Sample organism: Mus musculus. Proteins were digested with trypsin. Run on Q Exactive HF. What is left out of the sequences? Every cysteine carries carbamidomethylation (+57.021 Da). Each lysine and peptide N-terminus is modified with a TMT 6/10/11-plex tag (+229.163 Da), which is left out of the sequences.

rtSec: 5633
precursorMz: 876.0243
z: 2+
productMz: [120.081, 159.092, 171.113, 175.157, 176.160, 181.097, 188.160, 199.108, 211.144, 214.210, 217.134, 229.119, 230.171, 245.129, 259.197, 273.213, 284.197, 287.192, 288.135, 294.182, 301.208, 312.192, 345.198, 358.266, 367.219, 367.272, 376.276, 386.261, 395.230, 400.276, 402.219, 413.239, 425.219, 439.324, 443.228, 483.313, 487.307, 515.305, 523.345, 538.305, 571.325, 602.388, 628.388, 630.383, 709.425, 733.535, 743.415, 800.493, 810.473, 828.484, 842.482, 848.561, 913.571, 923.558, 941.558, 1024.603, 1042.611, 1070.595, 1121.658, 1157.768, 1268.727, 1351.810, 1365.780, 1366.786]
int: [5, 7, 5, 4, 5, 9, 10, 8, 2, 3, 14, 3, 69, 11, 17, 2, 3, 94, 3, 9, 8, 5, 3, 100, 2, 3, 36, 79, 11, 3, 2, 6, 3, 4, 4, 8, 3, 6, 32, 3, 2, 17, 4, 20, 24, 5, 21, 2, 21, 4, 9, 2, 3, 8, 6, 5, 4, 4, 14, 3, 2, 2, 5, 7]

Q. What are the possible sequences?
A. GVPFPTLTWFK [99%]

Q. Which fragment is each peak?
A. 376.276: y(1), 523.345: y(2), 709.425: y(3), 810.473: y(4), 923.558: y(5), 1024.603: y(6), 1121.658: y(7), 1268.727: y(8), 1365.780: y(9), 287.192: b(1), 386.261: b(2), 483.313: b(3), 630.383: b(4), 828.484: b(6), 1042.611: b(8), 259.197: a(1), 358.266: a(2), 602.388: a(4), 800.493: a(6), 171.113: internal PT-28, 181.097: internal PT-18, 199.108: internal PT, 217.134: internal PF-28, 245.129: internal PF, 288.135: internal TW, 294.182: internal PTL-18, 312.192: internal PTL, 413.239: internal PTLT, 443.228: internal PFPT, 120.081: immonium F, 159.092: immonium W, 230.171: intact tag, 1366.786: y(9)+i

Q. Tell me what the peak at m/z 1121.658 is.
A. The ion y(7) accounts for m/z 1121.658: the last 7 residues (PTLTWFK), charge 1+.

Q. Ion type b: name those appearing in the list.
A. b1, b2, b3, b4, b6 and b8.

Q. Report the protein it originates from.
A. Titin (Ttn, A2ASS6), residues 17931 to 17941.

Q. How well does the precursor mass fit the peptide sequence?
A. Referenced to the computed m/z of 876.0185, the error is +6.7 ppm.